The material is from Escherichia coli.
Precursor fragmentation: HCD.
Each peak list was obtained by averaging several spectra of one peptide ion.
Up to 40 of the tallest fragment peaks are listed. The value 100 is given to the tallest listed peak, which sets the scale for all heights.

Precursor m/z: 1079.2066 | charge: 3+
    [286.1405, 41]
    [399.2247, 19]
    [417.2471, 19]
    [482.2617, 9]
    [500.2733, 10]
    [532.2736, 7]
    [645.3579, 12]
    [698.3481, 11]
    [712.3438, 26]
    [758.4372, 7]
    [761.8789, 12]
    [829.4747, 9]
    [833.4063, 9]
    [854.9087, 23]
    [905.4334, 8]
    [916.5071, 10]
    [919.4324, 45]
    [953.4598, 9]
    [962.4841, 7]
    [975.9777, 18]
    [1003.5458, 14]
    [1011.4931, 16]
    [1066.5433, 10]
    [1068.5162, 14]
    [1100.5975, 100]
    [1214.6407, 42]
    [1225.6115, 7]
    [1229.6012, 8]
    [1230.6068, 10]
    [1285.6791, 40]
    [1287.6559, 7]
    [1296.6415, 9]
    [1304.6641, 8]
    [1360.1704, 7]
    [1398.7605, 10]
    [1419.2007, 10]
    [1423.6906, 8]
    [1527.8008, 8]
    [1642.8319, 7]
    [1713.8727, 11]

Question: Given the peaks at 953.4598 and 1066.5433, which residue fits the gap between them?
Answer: Subtraction gives 113.0835, which matches the residue mass of leucine or isoleucine (L/I) (113.0841).

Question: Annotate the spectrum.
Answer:
286.1405: b2
399.2247: b3
417.2471: y3
482.2617: b4-H2O
500.2733: b4
532.2736: y4
645.3579: y5
712.3438: b12(2+)
758.4372: y6
761.8789: b13(2+)
829.4747: y7
854.9087: b15(2+)
916.5071: y8
919.4324: b16(2+)
953.4598: b8
975.9777: b17(2+)
1003.5458: y9
1011.4931: b18(2+)
1066.5433: b9
1068.5162: b19(2+)
1100.5975: y10
1214.6407: y11
1229.6012: b10
1230.6068: b10 M+1
1285.6791: y12
1360.1704: y25-NH3(2+)
1398.7605: y13
1419.2007: y26(2+)
1423.6906: b12
1527.8008: y14
1642.8319: y15
1713.8727: y16

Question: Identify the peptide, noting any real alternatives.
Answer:
#1 [Carbamyl]-ELLTQMGHLYGHVADELANPSSAILDIER - 0.99